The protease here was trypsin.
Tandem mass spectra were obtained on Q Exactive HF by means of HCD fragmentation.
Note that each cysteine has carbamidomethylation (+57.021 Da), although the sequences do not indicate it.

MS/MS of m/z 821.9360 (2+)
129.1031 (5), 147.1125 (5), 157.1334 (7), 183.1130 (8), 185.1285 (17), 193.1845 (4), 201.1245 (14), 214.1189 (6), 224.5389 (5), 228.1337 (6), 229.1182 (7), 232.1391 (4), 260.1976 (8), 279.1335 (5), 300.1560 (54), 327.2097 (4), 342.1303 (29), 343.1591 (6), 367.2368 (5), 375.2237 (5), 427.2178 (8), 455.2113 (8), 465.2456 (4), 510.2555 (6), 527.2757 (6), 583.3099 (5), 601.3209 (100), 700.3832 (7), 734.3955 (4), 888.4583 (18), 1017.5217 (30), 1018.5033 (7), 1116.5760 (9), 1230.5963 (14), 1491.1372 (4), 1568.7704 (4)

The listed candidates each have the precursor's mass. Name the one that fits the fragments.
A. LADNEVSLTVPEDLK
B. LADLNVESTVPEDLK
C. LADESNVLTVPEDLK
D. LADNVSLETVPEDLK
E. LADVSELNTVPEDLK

Answer: B
The counts of b and y ions that match are 7 for A, 11 for B, 7 for C, 7 for D and 7 for E.

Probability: 99%
Ion assignments: y1-H2O at 129.10; y1 at 147.11; a2 at 157.13; internal TV-H2O at 183.11; b2 at 185.13; internal TV at 201.12; internal NV at 214.12; internal LN at 228.13; internal DL at 229.12; y2 at 260.20; b3 at 300.16; internal PED at 342.13; internal DLN at 343.16; y3 at 375.22; internal TVPE at 427.22; internal PEDL at 455.21; b5-NH3 at 510.26; b5 at 527.28; y5-H2O at 583.31; y5 at 601.32; y6 at 700.38; y8 at 888.46; y9 at 1017.52; y10 at 1116.58